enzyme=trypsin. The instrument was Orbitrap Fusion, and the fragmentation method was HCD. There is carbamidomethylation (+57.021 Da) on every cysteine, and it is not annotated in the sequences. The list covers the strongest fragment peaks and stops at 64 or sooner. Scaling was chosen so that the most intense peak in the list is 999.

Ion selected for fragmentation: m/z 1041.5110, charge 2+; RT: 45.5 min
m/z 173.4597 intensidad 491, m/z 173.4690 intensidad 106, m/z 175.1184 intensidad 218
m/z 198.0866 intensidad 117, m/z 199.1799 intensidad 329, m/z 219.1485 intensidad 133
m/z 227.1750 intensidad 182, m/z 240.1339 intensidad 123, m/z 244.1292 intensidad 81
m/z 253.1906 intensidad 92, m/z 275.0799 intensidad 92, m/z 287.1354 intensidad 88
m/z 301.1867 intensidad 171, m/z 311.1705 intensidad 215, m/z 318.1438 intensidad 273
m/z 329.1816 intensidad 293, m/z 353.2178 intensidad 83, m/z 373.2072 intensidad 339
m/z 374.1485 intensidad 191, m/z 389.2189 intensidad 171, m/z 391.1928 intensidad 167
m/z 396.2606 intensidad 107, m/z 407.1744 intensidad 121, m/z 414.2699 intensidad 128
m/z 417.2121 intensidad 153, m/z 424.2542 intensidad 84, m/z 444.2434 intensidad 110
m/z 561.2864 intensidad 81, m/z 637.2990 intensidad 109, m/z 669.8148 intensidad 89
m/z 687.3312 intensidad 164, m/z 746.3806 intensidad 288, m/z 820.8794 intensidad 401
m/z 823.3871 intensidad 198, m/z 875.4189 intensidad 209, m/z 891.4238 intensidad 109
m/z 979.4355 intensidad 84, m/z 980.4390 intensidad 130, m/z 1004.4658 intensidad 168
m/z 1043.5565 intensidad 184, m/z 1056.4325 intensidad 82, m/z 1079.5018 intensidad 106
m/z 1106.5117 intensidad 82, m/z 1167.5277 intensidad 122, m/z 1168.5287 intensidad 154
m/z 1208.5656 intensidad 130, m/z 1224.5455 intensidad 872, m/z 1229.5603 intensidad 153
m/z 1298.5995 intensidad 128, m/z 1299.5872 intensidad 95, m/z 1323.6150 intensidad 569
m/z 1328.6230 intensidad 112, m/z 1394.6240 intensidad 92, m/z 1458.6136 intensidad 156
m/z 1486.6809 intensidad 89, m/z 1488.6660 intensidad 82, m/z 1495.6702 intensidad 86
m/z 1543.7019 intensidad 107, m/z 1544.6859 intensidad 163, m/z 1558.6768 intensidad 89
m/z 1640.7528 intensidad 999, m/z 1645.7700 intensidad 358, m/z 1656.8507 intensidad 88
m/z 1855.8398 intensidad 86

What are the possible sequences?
{"LIGSAPGYVGYEEGGQLSER": 0.99}

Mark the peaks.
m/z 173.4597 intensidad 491 ?, m/z 173.4690 intensidad 106 ?, m/z 175.1184 intensidad 218 y1+
m/z 198.0866 intensidad 117 ?, m/z 199.1799 intensidad 329 a2+, m/z 219.1485 intensidad 133 ?
m/z 227.1750 intensidad 182 b2+, m/z 240.1339 intensidad 123 ?, m/z 244.1292 intensidad 81 ?
m/z 253.1906 intensidad 92 ?, m/z 275.0799 intensidad 92 ?, m/z 287.1354 intensidad 88 y2-NH3+
m/z 301.1867 intensidad 171 ?, m/z 311.1705 intensidad 215 internal QLS-H2O, m/z 318.1438 intensidad 273 internal PGY
m/z 329.1816 intensidad 293 internal QLS, m/z 353.2178 intensidad 83 b4-H2O+, m/z 373.2072 intensidad 339 ?
m/z 374.1485 intensidad 191 ?, m/z 389.2189 intensidad 171 ?, m/z 391.1928 intensidad 167 y3+
m/z 396.2606 intensidad 107 ?, m/z 407.1744 intensidad 121 ?, m/z 414.2699 intensidad 128 ?
m/z 417.2121 intensidad 153 internal PGYV, m/z 424.2542 intensidad 84 b5-H2O+, m/z 444.2434 intensidad 110 ?
m/z 561.2864 intensidad 81 ?, m/z 637.2990 intensidad 109 internal PGYVGY, m/z 669.8148 intensidad 89 ?
m/z 687.3312 intensidad 164 ?, m/z 746.3806 intensidad 288 y7+, m/z 820.8794 intensidad 401 y15++
m/z 823.3871 intensidad 198 ?, m/z 875.4189 intensidad 209 y8+, m/z 891.4238 intensidad 109 ?
m/z 979.4355 intensidad 84 ?, m/z 980.4390 intensidad 130 ?, m/z 1004.4658 intensidad 168 y9+
m/z 1043.5565 intensidad 184 ?, m/z 1056.4325 intensidad 82 ?, m/z 1079.5018 intensidad 106 ?
m/z 1106.5117 intensidad 82 ?, m/z 1167.5277 intensidad 122 y10+, m/z 1168.5287 intensidad 154 y10+ 13C
m/z 1208.5656 intensidad 130 ?, m/z 1224.5455 intensidad 872 y11+, m/z 1229.5603 intensidad 153 ?
m/z 1298.5995 intensidad 128 ?, m/z 1299.5872 intensidad 95 ?, m/z 1323.6150 intensidad 569 y12+
m/z 1328.6230 intensidad 112 ?, m/z 1394.6240 intensidad 92 ?, m/z 1458.6136 intensidad 156 ?
m/z 1486.6809 intensidad 89 y13+, m/z 1488.6660 intensidad 82 ?, m/z 1495.6702 intensidad 86 ?
m/z 1543.7019 intensidad 107 y14+, m/z 1544.6859 intensidad 163 ?, m/z 1558.6768 intensidad 89 ?
m/z 1640.7528 intensidad 999 y15+, m/z 1645.7700 intensidad 358 ?, m/z 1656.8507 intensidad 88 ?
m/z 1855.8398 intensidad 86 y18+